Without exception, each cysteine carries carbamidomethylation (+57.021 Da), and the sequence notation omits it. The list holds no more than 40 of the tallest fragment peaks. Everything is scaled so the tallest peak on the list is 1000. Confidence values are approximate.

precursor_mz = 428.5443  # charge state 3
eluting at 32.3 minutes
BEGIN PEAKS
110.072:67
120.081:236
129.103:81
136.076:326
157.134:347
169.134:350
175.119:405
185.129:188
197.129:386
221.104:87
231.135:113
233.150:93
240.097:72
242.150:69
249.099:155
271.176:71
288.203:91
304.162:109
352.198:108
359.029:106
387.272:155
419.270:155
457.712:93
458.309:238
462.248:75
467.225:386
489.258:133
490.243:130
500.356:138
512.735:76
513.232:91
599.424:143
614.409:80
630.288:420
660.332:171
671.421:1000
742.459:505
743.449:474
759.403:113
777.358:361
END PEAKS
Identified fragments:
m/z 175.12: y1+ +R
m/z 304.16: y2+ +E
m/z 467.23: y3+ +Y
m/z 630.29: y4+ +Y
m/z 777.36: y5+ +F
m/z 457.71: y6++ +H
m/z 242.15: b2+ +QL
m/z 512.74: y7-H2O++
m/z 513.23: y7-NH3++
m/z 352.20: b3-H2O+
m/z 489.26: b4-H2O+
m/z 490.24: b4-NH3+
m/z 110.07: imm(H)
m/z 120.08: imm(F)
m/z 136.08: imm(Y)
Top candidate: QLQHFYYER
ID confidence: almost certain, 99%
Mods: none
Monoisotopic mass: 1282.6095 Da
Mass error: +1.2 ppm
Explained intensity: 36%
Observed mass: 1282.611 Da
Residues whose order the peaks leave open: Q1-L2
Probably co-isolated: LAGGVAVIR (2+), giving b2+ 185.13, y2+ 288.20, y3+ 387.27, y4+ 458.31, y7+ 671.42, y8+ 742.46

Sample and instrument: Sample organism: Moorella thermoacetica ATCC 39073. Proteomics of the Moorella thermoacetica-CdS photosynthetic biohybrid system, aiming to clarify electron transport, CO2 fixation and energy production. Recorded for this sample: strain: ATCC 39073. Enzyme used for proteolysis: trypsin. The measurements used Orbitrap Fusion Lumos as the mass spectrometer and HCD for fragmentation.